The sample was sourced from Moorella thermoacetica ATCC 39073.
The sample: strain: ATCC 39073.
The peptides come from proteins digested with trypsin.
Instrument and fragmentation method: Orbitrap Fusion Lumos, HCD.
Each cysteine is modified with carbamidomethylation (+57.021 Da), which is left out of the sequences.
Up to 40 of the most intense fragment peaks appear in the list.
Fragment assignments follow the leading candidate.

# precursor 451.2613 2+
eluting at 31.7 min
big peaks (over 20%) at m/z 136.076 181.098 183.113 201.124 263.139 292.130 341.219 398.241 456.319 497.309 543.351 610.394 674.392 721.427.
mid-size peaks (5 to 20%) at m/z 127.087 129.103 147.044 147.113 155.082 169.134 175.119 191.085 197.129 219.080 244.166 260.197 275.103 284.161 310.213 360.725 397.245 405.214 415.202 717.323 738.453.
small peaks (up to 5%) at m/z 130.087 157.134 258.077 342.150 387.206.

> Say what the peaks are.
147.113 (y1 +K), 244.166 (y2 +P), 341.219 (y3 +P), 398.241 (y4 +G), 497.309 (y5 +V), 610.394 (y6 +I), 738.453 (y7 +Q), 292.130 (b2 +YQ), 405.214 (b3 +I), 129.103 (y1-18), 130.087 (y1-17), 721.427 (y7-17), 275.103 (b2-17), 387.206 (b3-18), 127.087 (int GP-28), 155.082 (int GP), 136.076 (immonium Y)

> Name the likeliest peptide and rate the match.
YQIVGPPK 99%

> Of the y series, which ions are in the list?
y1, y2, y3, y4, y5, y6 and y7.

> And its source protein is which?
Hemerythrin HHE cation binding domain protein (Moth_1931, Q2RH59), residues 161 to 168; number of other genes with the same peptide: 3.

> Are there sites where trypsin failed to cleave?
No site was missed.

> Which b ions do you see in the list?
b2 and b3.